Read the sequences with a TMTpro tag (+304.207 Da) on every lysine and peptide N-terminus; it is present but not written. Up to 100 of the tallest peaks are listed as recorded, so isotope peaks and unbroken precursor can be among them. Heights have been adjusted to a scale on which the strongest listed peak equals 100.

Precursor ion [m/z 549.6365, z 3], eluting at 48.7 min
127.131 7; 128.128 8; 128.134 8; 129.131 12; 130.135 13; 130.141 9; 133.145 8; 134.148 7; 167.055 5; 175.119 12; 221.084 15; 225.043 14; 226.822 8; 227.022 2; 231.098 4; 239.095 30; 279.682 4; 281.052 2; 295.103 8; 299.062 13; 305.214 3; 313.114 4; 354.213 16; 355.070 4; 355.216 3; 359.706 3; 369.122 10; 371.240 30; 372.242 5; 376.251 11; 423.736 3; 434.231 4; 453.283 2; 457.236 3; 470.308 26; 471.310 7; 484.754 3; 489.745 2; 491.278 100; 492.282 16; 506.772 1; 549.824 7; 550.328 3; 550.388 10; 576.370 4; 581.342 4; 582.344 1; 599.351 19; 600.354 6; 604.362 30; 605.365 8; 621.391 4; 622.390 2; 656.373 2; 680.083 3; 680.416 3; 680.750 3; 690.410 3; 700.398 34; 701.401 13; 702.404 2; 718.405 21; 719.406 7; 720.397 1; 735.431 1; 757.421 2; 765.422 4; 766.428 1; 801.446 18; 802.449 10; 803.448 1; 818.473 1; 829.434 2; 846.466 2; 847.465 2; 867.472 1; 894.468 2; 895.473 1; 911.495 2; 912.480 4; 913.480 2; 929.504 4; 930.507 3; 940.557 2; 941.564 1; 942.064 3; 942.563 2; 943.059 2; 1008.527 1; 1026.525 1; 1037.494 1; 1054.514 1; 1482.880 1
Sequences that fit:
1. ADINQTTEVPVR (near certain)
Modifications: only the fixed ones; Monoisotopic mass: 1645.8960 Da; Bond coverage: 10 of 11; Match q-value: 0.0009; From protein: Fimbrial assembly protein (pilQ, Q6MPI6)
Ion assignments:
175.119,y1
371.240,y3
470.308,y4
599.351,y5
700.398,y6
801.446,y7
929.504,y8
376.251,b1
491.278,b2
604.362,b3
718.405,b4
846.466,b5
354.213,y3-NH3
453.283,y4-NH3
581.342,y5-H2O
911.495,y8-H2O
912.480,y8-NH3
1026.525,y9-NH3
829.434,b5-NH3
576.370,a3
690.410,a4
818.473,a5
231.098,int. TE
305.214,tag ion
127.131,tag reporter
128.128,tag reporter
128.134,tag reporter
129.131,tag reporter
130.135,tag reporter
130.141,tag reporter
133.145,tag reporter
134.148,tag reporter
355.216,y3-NH3+i
372.242,y3+i
471.310,y4+i
492.282,b2+i
582.344,y5-H2O+i
600.354,y5+i
605.365,b3+i
701.401,y6+i
702.404,y6+2i
719.406,b4+i
802.449,y7+i
803.448,y7+2i
847.465,b5+i
913.480,y8-NH3+i
930.507,y8+i

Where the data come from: Species sampled: Bdellovibrio bacteriovorus HD100. Sample conditions: strain: HD100 and K-12 MG1655; material: cell pellet; genotype: wild type; medium: Ca/HEPES buffer. Peptides were generated by digestion with trypsin. Instrument = Orbitrap Fusion Lumos.